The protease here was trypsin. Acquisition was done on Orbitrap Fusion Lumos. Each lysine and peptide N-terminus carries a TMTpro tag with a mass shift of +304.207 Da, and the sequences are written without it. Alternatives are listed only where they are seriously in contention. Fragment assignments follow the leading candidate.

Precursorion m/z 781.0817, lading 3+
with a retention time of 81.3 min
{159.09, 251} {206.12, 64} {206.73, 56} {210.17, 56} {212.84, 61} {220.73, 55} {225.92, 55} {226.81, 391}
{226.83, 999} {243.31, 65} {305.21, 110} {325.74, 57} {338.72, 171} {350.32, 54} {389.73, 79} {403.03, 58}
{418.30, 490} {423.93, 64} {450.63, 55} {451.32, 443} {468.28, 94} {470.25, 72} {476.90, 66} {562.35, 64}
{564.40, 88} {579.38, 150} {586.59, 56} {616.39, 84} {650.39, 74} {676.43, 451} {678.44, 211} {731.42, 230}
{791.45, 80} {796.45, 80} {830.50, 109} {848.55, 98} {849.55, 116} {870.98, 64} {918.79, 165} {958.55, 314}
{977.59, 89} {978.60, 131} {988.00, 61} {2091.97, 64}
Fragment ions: 451.32 [y1], 579.38 [y2], 676.43 [y3], 338.72 [y3(2+)], 791.45 [y4], 418.30 [b1], 616.39 [b3], 731.42 [b4], 830.50 [b5], 958.55 [b6], 562.35 [y2-17], 159.09 [immonium W], 305.21 [tag ion]
Leading candidate: IPTDVQWFDGSDPQK (99%)
Mods: only the fixed ones | Formula: C94[13C]14H163N21[15N]4O32 | Theoretical neutral mass: 2340.2247 Da | Bond coverage: 9 of 14 | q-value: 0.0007 | Residues the ladder does not order: P2-T3, W7-S11